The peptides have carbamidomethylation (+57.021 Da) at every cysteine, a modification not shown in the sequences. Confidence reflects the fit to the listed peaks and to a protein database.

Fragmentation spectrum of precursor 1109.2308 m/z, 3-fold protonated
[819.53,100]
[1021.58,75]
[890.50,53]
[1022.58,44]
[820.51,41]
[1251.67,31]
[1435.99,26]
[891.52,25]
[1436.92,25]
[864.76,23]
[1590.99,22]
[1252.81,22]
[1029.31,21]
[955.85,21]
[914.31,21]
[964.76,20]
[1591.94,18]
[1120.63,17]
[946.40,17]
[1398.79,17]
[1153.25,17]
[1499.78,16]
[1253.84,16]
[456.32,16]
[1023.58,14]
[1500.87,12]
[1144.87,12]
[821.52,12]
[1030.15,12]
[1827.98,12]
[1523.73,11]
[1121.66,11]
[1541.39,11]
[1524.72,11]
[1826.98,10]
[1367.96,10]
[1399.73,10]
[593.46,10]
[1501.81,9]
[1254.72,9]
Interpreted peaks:
y4	456.32
y5 +H	593.46
y7 +PE	819.53
y8 +A	890.50
y9 +M	1021.58
y10 +V	1120.63
y11 +M	1251.67
y12 +F	1398.79
y13 +T	1499.78
y24++	1367.96
b13	1523.73
b15++ +FG	864.76
b16 +V	1826.98
b16++	914.31
b17++ +T	964.76
b20++ +FMV	1153.25
b25++	1435.99
y7 13C	820.51
y8 13C	891.52
y9 13C	1022.58
y10 13C	1121.66
y11 13C	1252.81
y12 13C	1399.73
y13 13C	1500.87
b13 13C	1524.72
b16 13C	1827.98
Likeliest peptide: DTFEVFTTRPDTLFGVTFMVMAPEHPLVK - 0.90
PTMs: none; Formula: C154H233N35O43S2; Matched intensity: 75%; Bonds covered: 12 of 28; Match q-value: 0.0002; From protein: Leucine--tRNA ligase (leuS, Q6MQU3); Protein positions: 239-267

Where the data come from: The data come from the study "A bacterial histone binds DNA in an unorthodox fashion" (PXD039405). Sample conditions: organism: Bdellovibrio bacteriovorus; material: cells; extract: sucrose gradient top fraction (soluble cytosolic proteins); method: LTQ Orbitrap Velos, CID, 120 min stepped gradient. The enzyme used for digestion was trypsin. Note that fragmentation was by CID. Fragment tolerance: 0.5 m/z.